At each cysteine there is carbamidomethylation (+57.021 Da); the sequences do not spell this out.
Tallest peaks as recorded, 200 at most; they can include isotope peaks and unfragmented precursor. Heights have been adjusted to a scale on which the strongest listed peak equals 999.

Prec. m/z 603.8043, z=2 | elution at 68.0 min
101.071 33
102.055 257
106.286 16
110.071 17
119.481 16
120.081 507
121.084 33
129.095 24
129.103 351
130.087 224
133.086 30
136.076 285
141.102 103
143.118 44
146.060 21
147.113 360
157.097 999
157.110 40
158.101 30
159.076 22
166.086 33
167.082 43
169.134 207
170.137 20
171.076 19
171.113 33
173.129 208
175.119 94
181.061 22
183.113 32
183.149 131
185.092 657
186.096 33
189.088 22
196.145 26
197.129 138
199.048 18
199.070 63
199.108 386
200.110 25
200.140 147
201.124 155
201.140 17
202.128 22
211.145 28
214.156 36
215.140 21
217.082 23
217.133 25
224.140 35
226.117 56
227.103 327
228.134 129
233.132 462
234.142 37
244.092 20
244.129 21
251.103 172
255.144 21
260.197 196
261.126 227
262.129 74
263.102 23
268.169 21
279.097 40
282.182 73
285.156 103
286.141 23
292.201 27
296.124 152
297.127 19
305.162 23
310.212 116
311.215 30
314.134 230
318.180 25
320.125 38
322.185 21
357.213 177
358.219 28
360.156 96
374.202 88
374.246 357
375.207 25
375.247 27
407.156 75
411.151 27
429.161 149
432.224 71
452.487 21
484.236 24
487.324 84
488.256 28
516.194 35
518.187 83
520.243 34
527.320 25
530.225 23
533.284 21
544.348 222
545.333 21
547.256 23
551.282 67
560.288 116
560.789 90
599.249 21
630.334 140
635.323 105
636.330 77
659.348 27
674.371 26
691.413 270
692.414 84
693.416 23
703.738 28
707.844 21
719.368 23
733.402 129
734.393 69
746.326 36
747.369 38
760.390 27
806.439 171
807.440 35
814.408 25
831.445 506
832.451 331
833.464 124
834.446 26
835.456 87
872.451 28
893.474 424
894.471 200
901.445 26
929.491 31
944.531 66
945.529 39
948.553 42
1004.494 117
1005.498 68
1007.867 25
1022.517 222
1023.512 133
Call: SPESDFGINLK 99%
Modified residues: none | Molecular formula: C53H83N13O19 | Theoretical neutral mass: 1205.5928 Da | Mass error: +1.0 ppm | Intensity explained: 56% | From protein: Neuroblast differentiation-associated protein AHNAK (AHNAK, Q09666) | Position in protein: 5552-5562 | Order not shown by the fragments: I8-N9
Peaks accounted for:
147.113 y1
260.197 y2
487.324 y4
544.348 y5
691.413 y6
806.439 y7
893.474 y8
1022.517 y9
560.288 y10 2+
185.092 b2
314.134 b3
516.194 b5
129.103 y1-H2O
130.087 y1-NH3
357.213 y3-NH3
527.320 y5-NH3
551.282 y10-H2O 2+
167.082 b2-H2O
296.124 b3-H2O
157.097 a2
286.141 a3
143.118 int(GI-CO)
171.113 int(GI)
189.088 int(ES-CO)
199.070 int(ES-H2O)
199.108 int(PE-CO)
200.140 int(IN-CO)
217.082 int(ES)
227.103 int(PE)
228.134 int(IN)
263.102 int(DF)
285.156 int(GIN)
318.180 int(FGI)
320.125 int(DFG)
407.156 int(SDFG)
429.161 int(PESD)
432.224 int(FGIN)
102.055 immonium E
120.081 immonium F
121.084 immonium F M+1
158.101 a2 M+1
186.096 b2 M+1
200.110 int(PE-CO) M+1
297.127 b3-H2O M+1
358.219 y3-NH3 M+1
560.789 y10 2+ M+1
692.414 y6 M+1
693.416 y6 M+2
807.440 y7 M+1
894.471 y8 M+1
1023.512 y9 M+1

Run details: Organism(s): Homo sapiens. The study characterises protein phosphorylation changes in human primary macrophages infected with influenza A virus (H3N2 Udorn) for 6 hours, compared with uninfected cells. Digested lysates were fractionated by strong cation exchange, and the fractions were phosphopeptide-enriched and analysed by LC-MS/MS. Sample conditions: material: primary macrophages; treatment: influenza A virus infection (H3N2 Udorn); time: 6 h; extract: phosphopeptide enrichment (iron affinity); method: Q Exactive positive DDA top10 HCD, 110 min gradient. The data were collected using HCD fragmentation.